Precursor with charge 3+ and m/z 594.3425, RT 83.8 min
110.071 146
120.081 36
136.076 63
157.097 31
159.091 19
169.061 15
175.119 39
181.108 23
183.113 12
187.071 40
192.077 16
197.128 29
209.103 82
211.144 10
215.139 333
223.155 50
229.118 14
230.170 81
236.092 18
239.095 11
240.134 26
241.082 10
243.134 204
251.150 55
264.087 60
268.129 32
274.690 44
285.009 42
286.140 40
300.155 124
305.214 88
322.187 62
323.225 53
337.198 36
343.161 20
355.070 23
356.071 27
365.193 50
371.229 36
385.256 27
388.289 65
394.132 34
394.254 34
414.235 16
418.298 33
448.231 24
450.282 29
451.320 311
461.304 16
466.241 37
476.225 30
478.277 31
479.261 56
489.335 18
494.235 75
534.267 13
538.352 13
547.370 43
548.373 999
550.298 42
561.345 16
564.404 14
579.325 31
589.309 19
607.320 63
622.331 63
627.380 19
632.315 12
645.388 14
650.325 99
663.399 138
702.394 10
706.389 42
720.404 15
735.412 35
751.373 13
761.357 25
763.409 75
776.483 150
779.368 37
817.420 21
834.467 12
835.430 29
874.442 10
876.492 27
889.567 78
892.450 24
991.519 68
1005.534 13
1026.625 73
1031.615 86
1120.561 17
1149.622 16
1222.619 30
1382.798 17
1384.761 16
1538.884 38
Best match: LEGVEGVAHIIDPK(tmtpro)
Probability correct: 99%
Also possible: none
Formula: C74[13C]7H134N18[15N]2O24
Mass error: +0.1 ppm
Intensity explained: 62%
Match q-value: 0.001
Source protein: Cytoplasmic dynein 1 heavy chain 1 (Dync1h1, Q9JHU4)
Precursor neutral mass: 1780.006 Da
Residues the ladder does not order: G6-A8
What each peak is: {"110.071": "Imm-H", "157.097": "internal-GV", "169.061": "internal-EG-H2O", "181.108": "internal-AH-CO", "187.071": "internal-EG", "209.103": "internal-AH", "215.139": "a2", "223.155": "internal-HI-CO", "229.118": "internal-VE", "243.134": "b2", "251.150": "internal-HI", "268.129": "internal-EGV-H2O", "274.690": "y2^2+", "286.140": "internal-EGV", "300.155": "b3", "305.214": "intact tag", "322.187": "internal-AHI", "343.161": "internal-GVEG", "365.193": "internal-GVAH", "451.320": "y1", "479.261": "internal-HIID", "548.373": "y2", "627.380": "y9^2+", "645.388": "y3-H2O", "663.399": "y3", "776.483": "y4", "834.467": "y13^2+", "874.442": "b9-H2O", "889.567": "y5", "892.450": "b9", "1005.534": "b10", "1026.625": "y6", "1382.798": "y10", "1538.884": "y12"}

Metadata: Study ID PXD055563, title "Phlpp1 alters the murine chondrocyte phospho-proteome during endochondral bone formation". This one is from Mus musculus. The sample: material: chondrocytes; extract: total protein (unenriched); fraction: 07. Protein cleavage by trypsin. MS/MS acquired on Orbitrap Fusion Lumos.